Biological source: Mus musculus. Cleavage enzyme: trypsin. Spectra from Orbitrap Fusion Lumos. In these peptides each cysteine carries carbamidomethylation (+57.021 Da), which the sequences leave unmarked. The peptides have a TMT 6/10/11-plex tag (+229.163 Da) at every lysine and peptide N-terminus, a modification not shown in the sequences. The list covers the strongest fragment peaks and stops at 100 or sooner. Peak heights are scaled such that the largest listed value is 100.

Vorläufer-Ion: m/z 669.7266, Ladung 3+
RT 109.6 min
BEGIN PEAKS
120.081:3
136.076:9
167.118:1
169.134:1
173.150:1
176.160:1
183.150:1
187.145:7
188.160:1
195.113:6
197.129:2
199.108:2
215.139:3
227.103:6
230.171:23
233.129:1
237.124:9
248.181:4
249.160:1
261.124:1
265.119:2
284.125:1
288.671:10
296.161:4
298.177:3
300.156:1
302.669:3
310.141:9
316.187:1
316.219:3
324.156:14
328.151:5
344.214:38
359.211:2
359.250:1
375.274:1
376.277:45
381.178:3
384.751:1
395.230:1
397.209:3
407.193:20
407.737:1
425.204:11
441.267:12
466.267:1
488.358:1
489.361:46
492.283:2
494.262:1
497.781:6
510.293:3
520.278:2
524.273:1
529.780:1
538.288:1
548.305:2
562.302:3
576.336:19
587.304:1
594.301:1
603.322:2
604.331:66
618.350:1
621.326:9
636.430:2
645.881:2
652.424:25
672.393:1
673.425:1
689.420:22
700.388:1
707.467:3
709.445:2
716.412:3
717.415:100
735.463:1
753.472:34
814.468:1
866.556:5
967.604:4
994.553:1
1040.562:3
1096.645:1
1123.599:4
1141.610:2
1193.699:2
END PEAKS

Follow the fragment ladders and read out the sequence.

Precursor (3+) at m/z 669.7266: neutral mass 2006.158 Da.

y ladder as read from the C-terminus, with water plus a proton (19.018) as the base:
y1 376.277: +357.259 = K(+229.16)
y2 489.361: +113.084 = L/I
y3 652.424: +163.063 = Y
y4 753.472: +101.048 = T
y5 866.556: +113.084 = L/I
y6 967.604: +101.048 = T
y7 1096.645: +129.041 = E
y8 1193.699: +97.054 = P
Final y -> MH+: 813.47 = an unassigned stretch

b-ion series, N-terminus onward, starting at 1.007 (a proton):
b1 344.214: +343.207 = N with the terminal +229.16
b2 441.267: +97.053 = P
b3 604.331: +163.064 = Y
b4 717.415: +113.084 = L/I
b5 814.468: +97.053 = P
b7 1040.562: +226.094 = perhaps E + P (order unknown)
b8 1141.610: +101.048 = T

The spectrum is assigned to NPYLPPETITYLK, calculated mass 2006.149 Da. The steps do not tell L from I, so the letters chosen there are not shown by the ladders.

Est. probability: 99%
Ions assigned: {"376.28": "y1", "489.36": "y2", "652.42": "y3", "753.47": "y4", "866.56": "y5", "967.60": "y6", "1096.65": "y7", "1193.70": "y8", "645.88": "y9^2", "344.21": "b1", "441.27": "b2", "604.33": "b3", "717.42": "b4", "814.47": "b5", "1040.56": "b7", "1141.61": "b8", "359.25": "y1-17", "735.46": "y4-18", "587.30": "b3-17", "700.39": "b4-17", "1123.60": "b8-18", "316.22": "a1", "576.34": "a3", "689.42": "a4", "167.12": "internal PP-28", "187.15": "internal TI-28", "195.11": "internal PP", "197.13": "internal TI-18", "199.11": "internal PE-28", "215.14": "internal TI", "227.10": "internal PE", "233.13": "internal PY-28", "237.12": "internal TY-28", "261.12": "internal PY", "265.12": "internal TY", "298.18": "internal TIT-18", "310.14": "internal PET-18", "316.19": "internal TIT", "324.16": "internal PPE", "328.15": "internal PET", "425.20": "internal PPET", "538.29": "internal PPETI", "136.08": "Y immonium", "230.17": "cleaved tag"}